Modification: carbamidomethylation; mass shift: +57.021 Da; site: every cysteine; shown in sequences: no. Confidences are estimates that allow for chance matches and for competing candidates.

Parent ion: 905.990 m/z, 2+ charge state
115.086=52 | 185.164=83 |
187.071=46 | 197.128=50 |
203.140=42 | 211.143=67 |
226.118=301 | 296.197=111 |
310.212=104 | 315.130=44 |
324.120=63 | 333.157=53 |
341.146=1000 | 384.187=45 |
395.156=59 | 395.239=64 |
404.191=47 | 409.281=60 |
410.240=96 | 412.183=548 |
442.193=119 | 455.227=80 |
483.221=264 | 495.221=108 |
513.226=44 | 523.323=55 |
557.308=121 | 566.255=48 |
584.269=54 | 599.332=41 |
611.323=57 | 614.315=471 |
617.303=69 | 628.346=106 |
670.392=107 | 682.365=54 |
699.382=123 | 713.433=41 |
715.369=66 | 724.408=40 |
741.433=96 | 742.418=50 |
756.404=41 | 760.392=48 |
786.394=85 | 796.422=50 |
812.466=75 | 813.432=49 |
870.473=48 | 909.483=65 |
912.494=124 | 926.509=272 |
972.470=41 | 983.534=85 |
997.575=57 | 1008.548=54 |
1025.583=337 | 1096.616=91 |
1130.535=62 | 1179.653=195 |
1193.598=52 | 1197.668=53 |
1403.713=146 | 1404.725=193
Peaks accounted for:
203.140,y2
614.315,y6
715.369,y7
786.394,y8
211.143,b2
310.212,b3
409.281,b4
523.323,b5
670.392,b6
741.433,b7
812.466,b8
926.509,b10
1025.583,b11
1096.616,b12
1197.668,b13
724.408,b7-NH3
909.483,b10-NH3
1008.548,b11-NH3
1179.653,b13-H2O
713.433,a7
296.197,internal PVV
315.130,internal QDA
333.157,internal NFA
341.146,internal PQD
404.191,internal NFAA
410.240,internal PVVN
412.183,internal PQDA
442.193,internal TPQD
483.221,internal PQDAA
557.308,internal PVVNF
628.346,internal PVVNFA
Ranking:
#1 LPVVNFAAGGVATPQDAAL (99%)
Mods: none; Elemental formula: C82H131N21O25; Monoisotopic mass: 1809.9625 Da; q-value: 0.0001; Precursor neutral mass: 1809.965 Da; Peptide ends: one end was not made by the enzyme; Order not fixed by the main ion series: L1-P2, P14-A17, A18-L19

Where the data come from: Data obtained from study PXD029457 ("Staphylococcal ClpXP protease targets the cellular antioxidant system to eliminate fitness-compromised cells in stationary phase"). This sample is of Staphylococcus aureus origin. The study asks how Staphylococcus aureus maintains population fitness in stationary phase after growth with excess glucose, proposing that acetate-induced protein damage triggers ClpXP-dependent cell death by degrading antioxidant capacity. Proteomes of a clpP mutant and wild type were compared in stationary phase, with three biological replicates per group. The digesting enzyme was trypsin. Mass spectrometer used: Orbitrap Fusion Lumos.